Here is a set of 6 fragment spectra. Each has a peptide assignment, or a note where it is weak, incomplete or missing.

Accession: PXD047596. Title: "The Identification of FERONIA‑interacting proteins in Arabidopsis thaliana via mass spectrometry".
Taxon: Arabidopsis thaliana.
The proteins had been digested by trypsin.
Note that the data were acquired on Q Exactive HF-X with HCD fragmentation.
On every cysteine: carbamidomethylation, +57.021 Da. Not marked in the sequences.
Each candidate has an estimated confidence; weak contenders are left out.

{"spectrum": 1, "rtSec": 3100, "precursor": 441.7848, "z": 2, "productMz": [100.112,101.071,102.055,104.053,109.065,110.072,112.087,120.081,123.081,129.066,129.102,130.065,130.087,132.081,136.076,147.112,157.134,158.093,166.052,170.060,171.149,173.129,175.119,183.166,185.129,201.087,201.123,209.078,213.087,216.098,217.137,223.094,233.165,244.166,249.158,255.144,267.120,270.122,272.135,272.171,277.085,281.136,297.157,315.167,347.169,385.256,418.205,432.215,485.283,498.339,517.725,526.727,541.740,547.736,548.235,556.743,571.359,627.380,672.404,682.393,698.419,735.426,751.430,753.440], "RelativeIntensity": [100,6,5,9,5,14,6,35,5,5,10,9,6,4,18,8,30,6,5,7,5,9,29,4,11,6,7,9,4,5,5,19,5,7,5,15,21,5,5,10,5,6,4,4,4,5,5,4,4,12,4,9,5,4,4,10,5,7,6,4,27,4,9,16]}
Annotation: nothing assigned
Hits: unidentified

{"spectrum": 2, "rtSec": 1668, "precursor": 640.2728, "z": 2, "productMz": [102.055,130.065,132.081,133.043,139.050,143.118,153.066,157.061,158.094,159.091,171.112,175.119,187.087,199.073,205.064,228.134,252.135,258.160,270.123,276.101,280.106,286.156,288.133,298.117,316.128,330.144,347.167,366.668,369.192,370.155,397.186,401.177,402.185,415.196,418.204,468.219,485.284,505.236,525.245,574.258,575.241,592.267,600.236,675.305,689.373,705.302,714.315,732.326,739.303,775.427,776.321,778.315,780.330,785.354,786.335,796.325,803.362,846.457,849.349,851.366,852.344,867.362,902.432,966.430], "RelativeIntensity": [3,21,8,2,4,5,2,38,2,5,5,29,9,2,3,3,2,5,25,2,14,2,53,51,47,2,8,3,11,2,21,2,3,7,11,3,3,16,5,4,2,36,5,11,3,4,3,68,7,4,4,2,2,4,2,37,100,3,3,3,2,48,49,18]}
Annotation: nothing assigned
Hits: no peptide assigned

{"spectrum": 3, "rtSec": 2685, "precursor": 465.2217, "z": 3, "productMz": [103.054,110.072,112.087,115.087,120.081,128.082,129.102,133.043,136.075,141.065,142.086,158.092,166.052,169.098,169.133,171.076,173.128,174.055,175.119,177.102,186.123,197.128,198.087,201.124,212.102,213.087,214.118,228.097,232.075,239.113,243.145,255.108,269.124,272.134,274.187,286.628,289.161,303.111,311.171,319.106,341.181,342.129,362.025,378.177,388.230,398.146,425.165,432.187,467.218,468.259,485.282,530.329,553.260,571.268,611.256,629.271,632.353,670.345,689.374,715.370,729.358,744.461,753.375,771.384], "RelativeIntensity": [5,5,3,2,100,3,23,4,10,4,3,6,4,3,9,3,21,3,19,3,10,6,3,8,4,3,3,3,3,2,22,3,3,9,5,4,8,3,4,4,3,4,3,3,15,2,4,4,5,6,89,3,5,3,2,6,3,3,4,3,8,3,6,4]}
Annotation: nothing assigned
Hits: unknown

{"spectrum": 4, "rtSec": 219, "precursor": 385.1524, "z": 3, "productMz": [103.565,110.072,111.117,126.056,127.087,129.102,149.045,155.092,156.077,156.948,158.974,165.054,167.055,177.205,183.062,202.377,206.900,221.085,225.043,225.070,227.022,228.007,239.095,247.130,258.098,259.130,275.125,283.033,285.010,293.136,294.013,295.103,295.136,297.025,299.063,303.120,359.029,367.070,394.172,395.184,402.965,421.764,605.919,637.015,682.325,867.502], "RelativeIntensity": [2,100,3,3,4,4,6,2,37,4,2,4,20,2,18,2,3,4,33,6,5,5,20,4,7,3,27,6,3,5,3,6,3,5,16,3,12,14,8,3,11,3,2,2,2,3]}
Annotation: nothing assigned
Hits: unassigned

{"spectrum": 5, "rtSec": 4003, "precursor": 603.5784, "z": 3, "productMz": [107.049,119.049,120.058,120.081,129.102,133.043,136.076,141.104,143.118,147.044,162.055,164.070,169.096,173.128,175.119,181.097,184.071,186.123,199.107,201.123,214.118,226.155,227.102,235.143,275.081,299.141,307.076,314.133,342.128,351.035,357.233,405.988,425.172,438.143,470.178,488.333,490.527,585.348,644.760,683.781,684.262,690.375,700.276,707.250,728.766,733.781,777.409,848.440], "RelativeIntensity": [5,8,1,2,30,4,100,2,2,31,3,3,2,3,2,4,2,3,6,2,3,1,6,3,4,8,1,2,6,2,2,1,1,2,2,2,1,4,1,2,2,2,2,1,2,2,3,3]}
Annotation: nothing assigned
Hits: unidentified

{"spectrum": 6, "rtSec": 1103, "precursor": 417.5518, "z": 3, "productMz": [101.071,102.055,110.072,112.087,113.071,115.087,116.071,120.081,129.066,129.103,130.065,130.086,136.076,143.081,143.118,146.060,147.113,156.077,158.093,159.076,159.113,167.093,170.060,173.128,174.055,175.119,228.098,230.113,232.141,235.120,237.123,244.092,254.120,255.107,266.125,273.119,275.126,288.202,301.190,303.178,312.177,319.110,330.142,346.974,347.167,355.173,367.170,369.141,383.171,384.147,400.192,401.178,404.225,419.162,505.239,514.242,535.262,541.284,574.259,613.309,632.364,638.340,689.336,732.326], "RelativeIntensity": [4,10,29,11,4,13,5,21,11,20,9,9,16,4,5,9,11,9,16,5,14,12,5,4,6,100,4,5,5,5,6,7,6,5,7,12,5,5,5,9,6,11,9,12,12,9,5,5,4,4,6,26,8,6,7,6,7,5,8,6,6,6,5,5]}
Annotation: nothing assigned
Hits: unidentified